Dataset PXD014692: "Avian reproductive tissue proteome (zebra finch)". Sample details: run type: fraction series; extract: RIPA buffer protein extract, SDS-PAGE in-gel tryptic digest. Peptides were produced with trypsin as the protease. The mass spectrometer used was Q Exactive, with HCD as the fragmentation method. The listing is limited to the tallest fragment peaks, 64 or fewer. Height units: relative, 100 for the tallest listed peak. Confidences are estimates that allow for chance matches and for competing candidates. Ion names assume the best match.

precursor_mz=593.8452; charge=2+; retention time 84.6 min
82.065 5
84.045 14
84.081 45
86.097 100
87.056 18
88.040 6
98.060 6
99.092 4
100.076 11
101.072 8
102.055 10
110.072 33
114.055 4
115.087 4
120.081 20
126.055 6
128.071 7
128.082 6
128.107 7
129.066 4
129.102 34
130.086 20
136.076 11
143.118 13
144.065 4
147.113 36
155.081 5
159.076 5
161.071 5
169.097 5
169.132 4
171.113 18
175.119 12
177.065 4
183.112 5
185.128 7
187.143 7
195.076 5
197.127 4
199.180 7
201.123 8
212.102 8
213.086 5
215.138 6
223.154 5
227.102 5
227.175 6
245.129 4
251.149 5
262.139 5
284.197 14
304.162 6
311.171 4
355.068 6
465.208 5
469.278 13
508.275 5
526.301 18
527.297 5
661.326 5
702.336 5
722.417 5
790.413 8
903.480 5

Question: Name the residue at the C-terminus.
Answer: The residue is lysine (K).

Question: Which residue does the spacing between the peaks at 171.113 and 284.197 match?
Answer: The gap comes to 113.084. The residue that fits is leucine or isoleucine (L/I), residue mass 113.084.

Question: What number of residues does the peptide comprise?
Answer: It has 11 residues.

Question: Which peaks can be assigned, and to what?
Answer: y1 147.113, y4 469.278, y7 790.413, b2 171.113, b3 284.197, y1-H2O 129.102, y1-NH3 130.086, a2 143.118, Imm-Q-NH3 84.045, Imm-K-NH3 84.081, Imm-L/I 86.097, Imm-Q 101.072, Imm-Y 136.076

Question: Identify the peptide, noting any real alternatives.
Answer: {"GLLLYGTPPQK": "98%"}

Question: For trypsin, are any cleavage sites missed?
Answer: Zero missed sites.